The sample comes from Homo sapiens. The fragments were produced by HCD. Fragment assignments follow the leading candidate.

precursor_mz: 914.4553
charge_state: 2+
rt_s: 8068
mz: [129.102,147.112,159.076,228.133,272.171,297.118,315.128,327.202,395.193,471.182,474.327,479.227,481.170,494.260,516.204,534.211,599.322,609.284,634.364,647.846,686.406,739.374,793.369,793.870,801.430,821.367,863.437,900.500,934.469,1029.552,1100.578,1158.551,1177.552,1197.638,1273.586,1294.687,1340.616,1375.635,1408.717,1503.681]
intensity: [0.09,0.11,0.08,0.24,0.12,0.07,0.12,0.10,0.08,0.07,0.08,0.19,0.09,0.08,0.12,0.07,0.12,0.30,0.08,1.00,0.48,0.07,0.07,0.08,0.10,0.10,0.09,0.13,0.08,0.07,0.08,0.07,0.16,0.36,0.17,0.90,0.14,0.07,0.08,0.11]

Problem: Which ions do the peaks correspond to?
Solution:
129.102 → y1-H2O
147.112 → y1
159.076 → b2
315.128 → b4-H2O
395.193 → internal PPAE
474.327 → y4
494.260 → internal PPAEV
516.204 → b6-H2O
534.211 → b6
599.322 → y11(2+)
609.284 → internal PPAEVD
647.846 → y12(2+)
686.406 → y6
739.374 → y14-H2O(2+)
801.430 → y7
900.500 → y8
1029.552 → y9
1100.578 → y10
1197.638 → y11
1294.687 → y12
1408.717 → y13

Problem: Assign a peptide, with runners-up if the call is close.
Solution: SASSSNPPAEVDPDTILK (high)

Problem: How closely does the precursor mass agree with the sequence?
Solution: The deviation from the calculated m/z of 914.4522 is +3.4 ppm.